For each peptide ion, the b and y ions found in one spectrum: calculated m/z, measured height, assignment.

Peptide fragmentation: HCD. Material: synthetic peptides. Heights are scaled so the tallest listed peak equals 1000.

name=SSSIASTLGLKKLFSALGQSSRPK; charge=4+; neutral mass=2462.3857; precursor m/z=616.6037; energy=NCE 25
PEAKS
147.113 / 17 [y1]
175.071 / 227 [b2]
244.166 / 11 [y2]
262.103 / 38 [b3]
380.209 / 21 [y7²⁺]
487.299 / 18 [y4]
573.009 / 15 [y16³⁺]
574.331 / 63 [y5]
610.703 / 27 [y17³⁺]
644.386 / 41 [y18³⁺]
673.397 / 277 [y19³⁺]
697.076 / 939 [y20³⁺]
734.770 / 305 [y21³⁺]
759.411 / 42 [y7]
763.781 / 1000 [y22³⁺]
792.792 / 98 [y23³⁺]
796.456 / 33 [b16²⁺]
859.010 / 20 [y16²⁺]
1045.110 / 18 [y20²⁺]
END

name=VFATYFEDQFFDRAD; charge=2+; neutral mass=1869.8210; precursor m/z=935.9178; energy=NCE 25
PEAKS
205.082 / 20 [y2]
247.144 / 824 [b2]
318.181 / 471 [b3]
361.183 / 224 [y3]
419.229 / 300 [b4]
476.210 / 296 [y4]
582.292 / 216 [b5]
623.278 / 382 [y5]
645.275 / 56 [y10²⁺]
726.807 / 90 [y11²⁺]
729.361 / 84 [b6]
770.347 / 324 [y6]
777.331 / 83 [y12²⁺]
812.849 / 113 [y13²⁺]
833.880 / 128 [b13²⁺]
858.403 / 57 [b7]
869.399 / 89 [b14²⁺]
886.384 / 85 [y14²⁺]
898.405 / 224 [y7]
973.430 / 49 [b8]
1013.432 / 424 [y8]
1101.489 / 61 [b9]
1142.475 / 610 [y9]
1248.557 / 67 [b10]
1289.543 / 1000 [y10]
1395.626 / 20 [b11]
1452.607 / 407 [y11]
1553.654 / 265 [y12]
1624.691 / 258 [y13]
1771.760 / 14 [y14]
END

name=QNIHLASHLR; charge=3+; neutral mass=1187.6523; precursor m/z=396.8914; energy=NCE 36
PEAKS
175.119 / 644 [y1]
213.135 / 274 [y3²⁺]
243.109 / 30 [b2]
256.651 / 100 [y4²⁺]
288.203 / 529 [y2]
292.169 / 85 [y5²⁺]
339.190 / 23 [b6²⁺]
348.711 / 64 [y6²⁺]
356.193 / 27 [b3]
417.241 / 133 [y7²⁺]
425.262 / 247 [y3]
512.294 / 525 [y4]
583.331 / 1000 [y5]
696.415 / 598 [y6]
833.474 / 89 [y7]
END

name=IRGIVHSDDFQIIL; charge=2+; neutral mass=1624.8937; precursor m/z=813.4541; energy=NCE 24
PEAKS
132.102 / 9 [y1]
245.186 / 43 [y2]
270.192 / 8 [b2]
358.270 / 10 [y3]
440.298 / 16 [b4]
486.329 / 7 [y4]
497.259 / 10 [b9²⁺]
539.366 / 39 [b5]
570.793 / 34 [b10²⁺]
634.823 / 681 [b11²⁺]
676.425 / 36 [b6]
691.365 / 1000 [b12²⁺]
747.907 / 549 [b13²⁺]
756.912 / 15 [y13²⁺]
763.457 / 9 [b7]
878.484 / 15 [b8]
993.511 / 21 [b9]
1087.542 / 14 [y9]
1140.580 / 27 [b10]
1268.638 / 44 [b11]
1381.722 / 39 [b12]
END

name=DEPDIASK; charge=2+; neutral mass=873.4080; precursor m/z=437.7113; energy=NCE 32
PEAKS
147.113 / 77 [y1]
234.145 / 163 [y2]
245.077 / 263 [b2]
305.182 / 259 [y3]
315.676 / 643 [y6²⁺]
418.266 / 256 [y4]
533.293 / 269 [y5]
630.346 / 1000 [y6]
END

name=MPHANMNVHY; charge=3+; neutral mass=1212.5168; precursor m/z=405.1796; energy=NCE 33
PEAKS
182.081 / 177 [y1]
319.140 / 1000 [y2]
366.159 / 112 [b3]
418.208 / 152 [y3]
437.197 / 70 [b4]
493.219 / 264 [y8²⁺]
532.251 / 129 [y4]
541.745 / 74 [y9²⁺]
551.240 / 207 [b5]
663.292 / 40 [y5]
777.335 / 99 [y6]
848.372 / 183 [y7]
985.431 / 46 [y8]
END

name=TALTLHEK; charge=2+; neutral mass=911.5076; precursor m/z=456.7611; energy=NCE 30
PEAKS
147.113 / 109 [y1]
173.092 / 807 [b2]
276.155 / 97 [y2]
286.176 / 85 [b3]
314.177 / 13 [y5²⁺]
370.719 / 265 [y6²⁺]
387.224 / 39 [b4]
406.237 / 138 [y7²⁺]
413.214 / 434 [y3]
526.298 / 250 [y4]
627.346 / 707 [y5]
740.430 / 1000 [y6]
766.409 / 13 [b7]
811.467 / 192 [y7]
END